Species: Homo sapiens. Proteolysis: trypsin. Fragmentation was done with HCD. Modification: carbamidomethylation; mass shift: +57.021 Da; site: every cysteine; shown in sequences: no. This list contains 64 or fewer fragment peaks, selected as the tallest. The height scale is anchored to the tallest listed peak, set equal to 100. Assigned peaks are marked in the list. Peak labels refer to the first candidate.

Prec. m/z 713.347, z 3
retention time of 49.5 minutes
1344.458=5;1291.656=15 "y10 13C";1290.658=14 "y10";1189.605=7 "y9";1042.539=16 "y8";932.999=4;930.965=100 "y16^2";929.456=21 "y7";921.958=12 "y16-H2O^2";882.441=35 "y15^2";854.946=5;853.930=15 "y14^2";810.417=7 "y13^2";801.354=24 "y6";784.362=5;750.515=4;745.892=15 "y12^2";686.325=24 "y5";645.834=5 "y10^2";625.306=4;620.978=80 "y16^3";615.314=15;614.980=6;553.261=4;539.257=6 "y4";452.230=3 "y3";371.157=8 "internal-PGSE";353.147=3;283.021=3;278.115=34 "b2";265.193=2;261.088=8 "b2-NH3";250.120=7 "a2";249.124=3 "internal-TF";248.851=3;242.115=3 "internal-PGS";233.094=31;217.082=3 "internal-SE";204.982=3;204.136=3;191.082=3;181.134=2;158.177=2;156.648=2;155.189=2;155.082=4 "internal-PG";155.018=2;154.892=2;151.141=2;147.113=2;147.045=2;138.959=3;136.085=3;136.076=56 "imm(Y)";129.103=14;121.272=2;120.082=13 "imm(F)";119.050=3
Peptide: YNPGSESITFLKDFSYNR
Certainty: 99%
PTMs: none | Elemental formula: C97H140N24O31 | Theoretical neutral mass: 2137.0116 Da | Intensity explained: 79% | Protein's organism: Homo sapiens | Measured neutral mass: 2137.019 Da | Order not shown by the fragments: Y1-N2, S7-I8, Y16-R18